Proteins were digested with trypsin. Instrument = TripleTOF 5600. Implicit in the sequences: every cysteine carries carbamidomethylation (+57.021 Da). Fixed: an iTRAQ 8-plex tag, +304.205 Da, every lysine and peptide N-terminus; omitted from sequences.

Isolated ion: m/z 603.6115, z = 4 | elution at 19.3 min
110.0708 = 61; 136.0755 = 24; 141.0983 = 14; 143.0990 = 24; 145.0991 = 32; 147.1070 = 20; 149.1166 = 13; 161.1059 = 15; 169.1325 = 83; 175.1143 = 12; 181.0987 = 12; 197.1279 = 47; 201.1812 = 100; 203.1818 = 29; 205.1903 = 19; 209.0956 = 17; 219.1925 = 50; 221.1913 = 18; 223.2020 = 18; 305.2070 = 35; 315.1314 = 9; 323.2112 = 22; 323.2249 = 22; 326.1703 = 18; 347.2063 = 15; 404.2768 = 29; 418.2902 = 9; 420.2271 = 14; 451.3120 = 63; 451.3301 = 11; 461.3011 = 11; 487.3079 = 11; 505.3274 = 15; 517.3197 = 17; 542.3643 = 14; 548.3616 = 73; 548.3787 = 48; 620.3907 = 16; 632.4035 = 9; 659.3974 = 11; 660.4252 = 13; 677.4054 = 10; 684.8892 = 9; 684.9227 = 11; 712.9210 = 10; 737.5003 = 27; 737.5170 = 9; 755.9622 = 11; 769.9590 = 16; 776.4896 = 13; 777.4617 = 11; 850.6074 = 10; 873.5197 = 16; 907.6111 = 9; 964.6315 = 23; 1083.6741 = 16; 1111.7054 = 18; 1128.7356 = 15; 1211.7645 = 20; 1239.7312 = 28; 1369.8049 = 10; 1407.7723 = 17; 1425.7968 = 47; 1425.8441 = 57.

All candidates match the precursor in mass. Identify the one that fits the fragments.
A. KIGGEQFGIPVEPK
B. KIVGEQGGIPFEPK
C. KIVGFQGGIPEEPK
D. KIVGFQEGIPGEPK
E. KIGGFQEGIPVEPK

Choice E (KIGGFQEGIPVEPK). Matched ions (b and y): 11 for A, 6 for B, 5 for C, 5 for D and 13 for E.

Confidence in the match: 99%
Peak identities: 451.31 y1+ | 548.38 y2+ | 677.41 y3+ | 776.49 y4+ | 873.52 y5+ | 737.52 b1+ | 850.61 b2+ | 907.61 b3+ | 964.63 b4+ | 1111.71 b5+ | 620.39 b6++ | 1425.84 b8+ | 769.96 b9++ | 659.40 y3-H2O+ | 315.13 internal QEG | 326.17 internal PVE